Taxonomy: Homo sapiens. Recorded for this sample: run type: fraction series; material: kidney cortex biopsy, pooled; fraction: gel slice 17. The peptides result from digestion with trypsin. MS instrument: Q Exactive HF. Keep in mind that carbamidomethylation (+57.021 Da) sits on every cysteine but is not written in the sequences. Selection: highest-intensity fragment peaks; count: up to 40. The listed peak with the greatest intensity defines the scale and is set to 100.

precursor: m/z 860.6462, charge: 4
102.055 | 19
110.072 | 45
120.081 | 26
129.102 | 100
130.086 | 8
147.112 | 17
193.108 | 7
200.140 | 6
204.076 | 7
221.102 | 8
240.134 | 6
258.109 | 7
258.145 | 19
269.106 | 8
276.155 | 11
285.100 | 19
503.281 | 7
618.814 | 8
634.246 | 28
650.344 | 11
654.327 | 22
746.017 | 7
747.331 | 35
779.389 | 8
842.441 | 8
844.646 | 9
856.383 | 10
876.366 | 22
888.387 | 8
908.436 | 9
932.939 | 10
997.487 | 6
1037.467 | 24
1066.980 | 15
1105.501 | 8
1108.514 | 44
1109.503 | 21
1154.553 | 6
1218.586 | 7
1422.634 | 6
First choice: HM[Oxidation]MAFIEQEANEKAEEIDAKAEEEFNIEK (confidence 70%) / HMM[Oxidation]AFIEQEANEKAEEIDAKAEEEFNIEK (confidence 30%)
The doubt is over which residue is modified.
Neutral mass: 3438.556 Da
Fragment matches under the best match: 102.055 -> imm(E), 110.072 -> imm(H), 120.081 -> imm(F), 129.102 -> y1-H2O+, 130.086 -> y1-NH3+, 147.112 -> y1+, 200.140 -> internal-KA, 221.102 -> b2-CH4SO+, 258.109 -> internal-EQ, 258.145 -> y2-H2O+, 276.155 -> y2+, 285.100 -> b2+, 503.281 -> y4+, 618.814 -> y10++, 634.246 -> b5+, 650.344 -> y5+, 654.327 -> y11++, 746.017 -> y19+++, 747.331 -> b6+, 779.389 -> y6+, 844.646 -> precursor-CH4SO++++, 856.383 -> precursor-NH3++++, 876.366 -> b7+, 888.387 -> b15++, 908.436 -> y7+, 932.939 -> y16++, 1037.467 -> y8+, 1066.980 -> b18++, 1108.514 -> y9+, 1218.586 -> y21++